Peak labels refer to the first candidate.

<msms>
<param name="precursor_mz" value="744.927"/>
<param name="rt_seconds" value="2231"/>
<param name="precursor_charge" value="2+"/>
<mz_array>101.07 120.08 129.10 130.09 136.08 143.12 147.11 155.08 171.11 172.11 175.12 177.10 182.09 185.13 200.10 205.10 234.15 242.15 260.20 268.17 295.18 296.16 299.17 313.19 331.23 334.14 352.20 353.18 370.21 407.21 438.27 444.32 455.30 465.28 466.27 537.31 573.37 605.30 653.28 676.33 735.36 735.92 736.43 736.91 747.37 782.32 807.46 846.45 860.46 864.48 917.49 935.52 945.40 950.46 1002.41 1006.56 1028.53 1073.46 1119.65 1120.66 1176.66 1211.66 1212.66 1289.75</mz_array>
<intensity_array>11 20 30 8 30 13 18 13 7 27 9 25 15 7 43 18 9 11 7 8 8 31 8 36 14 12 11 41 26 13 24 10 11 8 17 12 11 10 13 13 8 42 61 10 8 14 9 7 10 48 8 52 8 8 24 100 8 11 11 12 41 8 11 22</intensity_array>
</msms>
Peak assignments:
* 101.07 = a1
* 129.10 = y1-H2O
* 130.09 = y1-NH3
* 136.08 = Imm-Y
* 143.12 = int. LG-CO
* 147.11 = y1
* 171.11 = int. LG
* 172.11 = a2
* 182.09 = b2-H2O
* 185.13 = int. AL
* 200.10 = b2
* 242.15 = int. ALG
* 260.20 = y2
* 295.18 = b3-H2O
* 296.16 = b3-NH3
* 313.19 = b3
* 331.23 = y3
* 352.20 = b4-H2O
* 353.18 = b4-NH3
* 370.21 = b4
* 444.32 = y4
* 465.28 = b5-H2O
* 466.27 = b5-NH3
* 537.31 = b6-NH3
* 573.37 = y5
* 735.92 = p-H2O 2+
* 736.43 = y6
* 807.46 = y7
* 864.48 = y8
* 935.52 = y9
* 1006.56 = y10
* 1119.65 = y11
* 1120.66 = y11 isotope
* 1176.66 = y12
* 1211.66 = b13-H2O
* 1212.66 = b13-H2O isotope
* 1289.75 = y13
Best hit: QALGIAAGAYELALK [0.99]
Chemical formula: C68H113N17O20
Calculated monoisotopic mass: 1487.8348 Da
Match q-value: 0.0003
Protein match: Cyclohex-1-ene-1-carbonyl-CoA dehydrogenase (Celly_2036, F0RDU7)
Order taken from the database: Q1-A2

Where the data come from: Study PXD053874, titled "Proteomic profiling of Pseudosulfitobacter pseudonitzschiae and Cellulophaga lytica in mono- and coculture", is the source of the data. Organisms in this study: Cellulophaga lytica and Pseudosulfitobacter pseudonitzschiae. The sample: material: cells from agar colonies; medium: RMAR agar (1.2% agar). Digested with trypsin. Fragmentation by HCD; spectra measured on Orbitrap Exploris 480.